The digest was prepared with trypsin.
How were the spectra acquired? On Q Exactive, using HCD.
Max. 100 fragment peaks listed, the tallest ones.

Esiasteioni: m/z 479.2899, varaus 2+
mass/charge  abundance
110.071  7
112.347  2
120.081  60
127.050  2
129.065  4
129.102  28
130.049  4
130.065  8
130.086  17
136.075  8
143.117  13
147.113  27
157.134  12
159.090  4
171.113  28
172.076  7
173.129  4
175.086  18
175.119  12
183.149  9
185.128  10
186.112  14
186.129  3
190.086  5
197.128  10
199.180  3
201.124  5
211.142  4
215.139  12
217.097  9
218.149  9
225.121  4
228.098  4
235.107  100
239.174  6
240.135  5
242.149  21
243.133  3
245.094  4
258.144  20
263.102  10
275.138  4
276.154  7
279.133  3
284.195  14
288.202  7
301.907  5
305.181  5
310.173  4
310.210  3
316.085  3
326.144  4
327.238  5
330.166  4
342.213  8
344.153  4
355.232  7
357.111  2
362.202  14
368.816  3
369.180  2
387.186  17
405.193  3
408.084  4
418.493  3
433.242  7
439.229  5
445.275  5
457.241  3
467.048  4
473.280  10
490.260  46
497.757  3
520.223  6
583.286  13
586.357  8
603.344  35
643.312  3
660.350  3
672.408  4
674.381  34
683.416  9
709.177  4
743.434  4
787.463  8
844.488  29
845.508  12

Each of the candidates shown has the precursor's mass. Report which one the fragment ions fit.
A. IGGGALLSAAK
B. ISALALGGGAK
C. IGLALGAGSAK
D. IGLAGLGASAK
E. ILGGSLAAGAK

Option C. Matched fragment ions of the b and y series: 5 for A, 5 for B, 13 for C, 11 for D and 6 for E.

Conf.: very high, 99%
Peak identities:
  147.113 y1+
  218.149 y2+
  305.181 y3+
  362.202 y4+
  433.242 y5+
  490.260 y6+
  603.344 y7+
  674.381 y8+
  787.463 y9+
  844.488 y10+
  171.113 b2+
  284.195 b3+
  355.232 b4+
  129.102 y1-H2O+
  130.086 y1-NH3+
  201.124 y2-NH3+
  143.117 a2+
  327.238 a4+
  242.149 GLA internal